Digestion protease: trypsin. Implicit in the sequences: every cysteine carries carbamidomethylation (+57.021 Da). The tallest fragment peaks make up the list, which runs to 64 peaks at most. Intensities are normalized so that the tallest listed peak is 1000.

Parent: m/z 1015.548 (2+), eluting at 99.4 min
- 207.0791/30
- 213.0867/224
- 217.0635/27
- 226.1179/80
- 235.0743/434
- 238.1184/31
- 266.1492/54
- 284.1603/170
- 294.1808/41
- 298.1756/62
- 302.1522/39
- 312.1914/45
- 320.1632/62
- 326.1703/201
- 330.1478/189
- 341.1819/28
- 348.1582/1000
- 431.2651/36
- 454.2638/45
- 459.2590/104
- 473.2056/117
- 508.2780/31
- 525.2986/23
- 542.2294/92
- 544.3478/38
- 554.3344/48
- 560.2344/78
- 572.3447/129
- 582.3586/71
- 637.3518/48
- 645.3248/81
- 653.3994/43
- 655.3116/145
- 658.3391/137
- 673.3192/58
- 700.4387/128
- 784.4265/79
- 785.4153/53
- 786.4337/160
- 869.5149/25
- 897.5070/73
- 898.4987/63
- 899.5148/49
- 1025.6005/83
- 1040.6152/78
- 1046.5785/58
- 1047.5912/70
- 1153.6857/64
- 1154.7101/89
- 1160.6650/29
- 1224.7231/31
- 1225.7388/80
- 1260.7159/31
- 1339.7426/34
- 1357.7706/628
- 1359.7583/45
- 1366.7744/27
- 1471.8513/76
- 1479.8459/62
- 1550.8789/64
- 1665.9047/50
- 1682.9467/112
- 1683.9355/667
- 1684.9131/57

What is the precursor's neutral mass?
2029.081 Da, obtained as 2 × (m/z − 1.00728).

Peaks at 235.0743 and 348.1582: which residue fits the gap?
A gap of 113.0839 fits leucine or isoleucine (L/I), residue mass 113.0841.

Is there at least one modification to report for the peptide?
Yes, record oxidation on M1.

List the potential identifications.
M(ox)SIPDIPTLFLKPATALAD
Estimated confidence: very strong, 99%

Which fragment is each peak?
207.0791 a2; 213.0867 internal-PD; 217.0635 b2-18; 235.0743 b2; 284.1603 b3-64; 294.1808 internal-IPT-18; 298.1756 internal-SIP; 312.1914 internal-IPT; 320.1632 a3; 326.1703 internal-IPD; 330.1478 b3-18; 341.1819 internal-PATA; 348.1582 b3; 454.2638 internal-PATAL; 459.2590 internal-PTLF; 525.2986 internal-PATALA; 542.2294 b5-18; 560.2344 b5; 572.3447 internal-PTLFL; 637.3518 internal-PDIPTL; 645.3248 a6; 655.3116 b6-18; 658.3391 y7; 673.3192 b6; 700.4387 internal-PTLFLK; 786.4337 y8; 899.5148 y9; 1046.5785 y10; 1047.5912 y10 M+1; 1260.7159 y12; 1357.7706 y13; 1665.9047 y16-17; 1682.9467 y16

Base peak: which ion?
At m/z 348.1582 the ion is b3, which denotes the first 3 residues (MSI), charge 1+.

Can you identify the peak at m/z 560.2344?
The peak at m/z 560.2344 is b5: the first 5 residues (MSIPD), charge 1+.